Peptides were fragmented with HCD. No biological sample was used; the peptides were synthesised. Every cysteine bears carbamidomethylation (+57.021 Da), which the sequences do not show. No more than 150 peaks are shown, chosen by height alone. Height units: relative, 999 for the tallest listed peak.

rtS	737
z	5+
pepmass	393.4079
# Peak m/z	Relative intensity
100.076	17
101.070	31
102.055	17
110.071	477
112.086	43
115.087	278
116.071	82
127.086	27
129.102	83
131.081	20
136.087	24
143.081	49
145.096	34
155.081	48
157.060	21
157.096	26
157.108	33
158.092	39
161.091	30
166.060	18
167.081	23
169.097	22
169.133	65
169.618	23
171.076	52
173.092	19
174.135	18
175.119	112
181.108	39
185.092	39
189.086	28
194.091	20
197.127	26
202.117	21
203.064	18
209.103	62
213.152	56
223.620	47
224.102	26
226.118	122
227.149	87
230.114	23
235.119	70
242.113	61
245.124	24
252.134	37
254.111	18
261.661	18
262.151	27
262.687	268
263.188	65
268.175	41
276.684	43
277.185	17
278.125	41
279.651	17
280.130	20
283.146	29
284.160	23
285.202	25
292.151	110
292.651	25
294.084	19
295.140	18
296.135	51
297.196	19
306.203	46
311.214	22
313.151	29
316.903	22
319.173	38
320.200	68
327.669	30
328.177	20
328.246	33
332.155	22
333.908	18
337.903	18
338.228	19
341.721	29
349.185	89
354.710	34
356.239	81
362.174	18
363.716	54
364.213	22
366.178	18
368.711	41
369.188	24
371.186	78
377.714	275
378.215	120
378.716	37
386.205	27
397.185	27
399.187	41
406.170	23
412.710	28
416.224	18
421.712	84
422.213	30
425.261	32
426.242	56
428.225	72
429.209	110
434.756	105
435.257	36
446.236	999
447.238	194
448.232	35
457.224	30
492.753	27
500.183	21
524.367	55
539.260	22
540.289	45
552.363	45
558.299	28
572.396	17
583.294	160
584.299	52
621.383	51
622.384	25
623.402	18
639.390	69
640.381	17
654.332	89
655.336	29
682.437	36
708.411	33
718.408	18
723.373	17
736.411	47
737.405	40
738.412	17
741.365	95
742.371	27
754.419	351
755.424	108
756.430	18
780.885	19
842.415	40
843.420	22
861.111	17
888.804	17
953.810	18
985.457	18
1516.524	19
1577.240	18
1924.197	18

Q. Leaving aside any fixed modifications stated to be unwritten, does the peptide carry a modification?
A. No, none.

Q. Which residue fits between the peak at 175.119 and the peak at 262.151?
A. The observed gap, 87.032, agrees with the residue mass of serine (S), 87.032.

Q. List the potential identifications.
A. RKAPVSDPQAATSAHPSSR
Conf.: 0.99
Other possibilities: none

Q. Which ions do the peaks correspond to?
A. 101.070 = Imm-Q, 110.071 = Imm-H, 112.086 = Imm-R-NH3, 115.087 = AA-CO internal, 143.081 = AA internal, 145.096 = AT-CO internal, 155.081 = AT-H2O internal, 157.096 = PS-CO internal, 157.108 = y1-H2O, 158.092 = y1-NH3, 161.091 = TS-CO internal, 167.081 = PS-H2O internal, 169.097 = AP internal, 169.133 = PV-CO internal, 169.618 = b3-H2O++, 171.076 = TS-H2O internal, 173.092 = AT internal, 175.119 = y1, 181.108 = AH-CO internal, 185.092 = PS internal, 189.086 = TS internal, 197.127 = PV internal, 203.064 = SD internal, 209.103 = AH internal, 223.620 = y4++, 226.118 = PQ internal, 227.149 = b4++, 235.119 = HP internal, 245.124 = y2-NH3, 262.151 = y2, 268.175 = b2-NH3, 276.684 = b5++, 277.185 = b5++ isotope, 278.125 = SAH-H2O internal, 283.146 = y5-H2O++, 284.160 = PVS internal, 285.202 = b2, 292.151 = y5++, 292.651 = y5++ isotope, 296.135 = SAH internal, 320.200 = b6++, 327.669 = y6++, 328.246 = a3, 332.155 = y3-NH3, 338.228 = b3-H2O, 349.185 = y3, 356.239 = b3, 362.174 = y7-H2O++, 368.711 = b7-H2O++, 371.186 = y7++, 377.714 = b7++, 378.215 = b7++ isotope, 378.716 = b7++ 2nd isotope, 397.185 = TSAH internal, 399.187 = PVSD internal, 412.710 = y8-H2O++, 421.712 = y8++, 422.213 = y8++ isotope, 426.242 = b8++, 428.225 = y4-H2O, 429.209 = y4-NH3, 446.236 = y4, 447.238 = y4 isotope, 457.224 = y9++, 492.753 = y10++, 524.367 = a5, 552.363 = b5, 583.294 = y5, 584.299 = y5 isotope, 621.383 = b6-H2O, 622.384 = b6-H2O isotope, 639.390 = b6, 654.332 = y6, 655.336 = y6 isotope, 736.411 = b7-H2O, 741.365 = y7, 742.371 = y7 isotope, 754.419 = b7, 755.424 = b7 isotope, 756.430 = b7 2nd isotope, 842.415 = y8, 843.420 = y8 isotope